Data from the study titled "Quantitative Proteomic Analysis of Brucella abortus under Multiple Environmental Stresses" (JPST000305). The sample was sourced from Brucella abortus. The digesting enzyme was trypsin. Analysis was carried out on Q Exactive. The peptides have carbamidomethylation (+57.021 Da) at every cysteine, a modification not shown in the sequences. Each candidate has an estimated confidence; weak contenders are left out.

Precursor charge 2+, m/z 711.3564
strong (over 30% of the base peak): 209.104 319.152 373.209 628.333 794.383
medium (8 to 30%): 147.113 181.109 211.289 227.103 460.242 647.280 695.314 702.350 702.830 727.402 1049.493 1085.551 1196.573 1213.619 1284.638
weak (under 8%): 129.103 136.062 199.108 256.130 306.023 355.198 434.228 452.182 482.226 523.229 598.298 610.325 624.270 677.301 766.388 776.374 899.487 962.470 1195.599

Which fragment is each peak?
[(147.113, "y1+ +K"), (373.209, "y3+ +PE"), (460.242, "y4+ +S"), (628.333, "y6+ +PA"), (727.402, "y7+ +V"), (899.487, "y9+ +TA"), (1085.551, "y11+ +GE"), (1213.619, "y12+ +Q"), (1284.638, "y13+ +A"), (209.104, "b2+ +HA"), (523.229, "b5+ +QGE"), (624.270, "b6+ +T"), (695.314, "b7+ +A"), (794.383, "b8+ +V"), (962.470, "b10+ +PA"), (129.103, "y1-H2O+"), (355.198, "y3-H2O+"), (610.325, "y6-H2O+"), (1195.599, "y12-H2O+"), (1196.573, "y12-NH3+"), (598.298, "y12-H2O++"), (319.152, "b3-H2O+"), (677.301, "b7-H2O+"), (776.374, "b8-H2O+"), (181.109, "a2+"), (766.388, "a8+"), (702.350, "parent-H2O++"), (199.108, "int PE-CO"), (227.103, "int PE"), (256.130, "int PAS"), (482.226, "int PASPE")]

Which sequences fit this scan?
HAQGETAVPASPEK (0.99)

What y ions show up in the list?
y1, y3, y4, y6, y7, y9, y11, y12 and y13.

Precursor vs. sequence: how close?
Theory gives m/z 711.3546; the error is then +2.5 ppm.

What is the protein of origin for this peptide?
Iron compound ABC transporter, periplasmic iron (BruAb2_0553, Q578G4), residues 40 to 53.

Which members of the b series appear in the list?
b2, b5, b6, b7, b8 and b10.